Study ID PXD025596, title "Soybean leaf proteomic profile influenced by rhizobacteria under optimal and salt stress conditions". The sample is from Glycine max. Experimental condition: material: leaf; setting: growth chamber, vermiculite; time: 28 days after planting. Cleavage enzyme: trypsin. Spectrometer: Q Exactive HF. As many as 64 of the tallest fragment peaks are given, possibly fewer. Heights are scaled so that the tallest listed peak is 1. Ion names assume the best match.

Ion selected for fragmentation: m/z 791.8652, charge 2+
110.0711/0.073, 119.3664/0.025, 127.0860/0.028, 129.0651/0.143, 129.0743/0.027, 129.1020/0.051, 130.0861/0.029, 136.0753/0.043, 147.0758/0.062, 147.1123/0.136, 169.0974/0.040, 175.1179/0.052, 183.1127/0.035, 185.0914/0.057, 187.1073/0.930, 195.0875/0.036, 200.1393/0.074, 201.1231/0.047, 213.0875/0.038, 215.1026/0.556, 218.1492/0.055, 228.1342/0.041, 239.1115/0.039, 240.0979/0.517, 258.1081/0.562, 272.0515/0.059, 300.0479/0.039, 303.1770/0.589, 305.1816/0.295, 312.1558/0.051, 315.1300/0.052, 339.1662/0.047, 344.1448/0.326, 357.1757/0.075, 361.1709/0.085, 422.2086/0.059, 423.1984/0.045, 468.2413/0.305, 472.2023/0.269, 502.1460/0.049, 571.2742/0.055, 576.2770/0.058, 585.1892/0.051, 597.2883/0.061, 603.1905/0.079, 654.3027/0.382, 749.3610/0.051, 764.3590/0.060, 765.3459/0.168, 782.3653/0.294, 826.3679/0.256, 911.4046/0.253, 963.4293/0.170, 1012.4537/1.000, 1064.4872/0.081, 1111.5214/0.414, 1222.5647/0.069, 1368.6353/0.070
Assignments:
  147.1123 y1 +K
  218.1492 y2 +A
  305.1816 y3 +S
  468.2413 y4 +Y
  597.2883 y5 +E
  654.3027 y6 +G
  782.3653 y7 +Q
  911.4046 y8 +E
  1012.4537 y9 +T
  1111.5214 y10 +V
  1368.6353 y12 +EQ
  215.1026 b2 +DV
  344.1448 b3 +E
  472.2023 b4 +Q
  571.2742 b5 +V
  129.1020 y1-H2O
  130.0861 y1-NH3
  200.1393 y2-H2O
  201.1231 y2-NH3
  764.3590 y7-H2O
  765.3459 y7-NH3
  1222.5647 y11-NH3
  187.1073 a2
  228.1342 internal QV
  240.0979 internal EQ-H2O
  258.1081 internal EQ
  315.1300 internal EQG
  339.1662 internal VEQ-H2O
  357.1757 internal VEQ
  136.0753 imm Y
Potential peptides:
1) DVEQVTEQGEYSAK 99%
Elemental formula: C66H103N17O28 | Error: +0.0 ppm | Matched intensity: 75% | Bonds covered: 12 of 13 | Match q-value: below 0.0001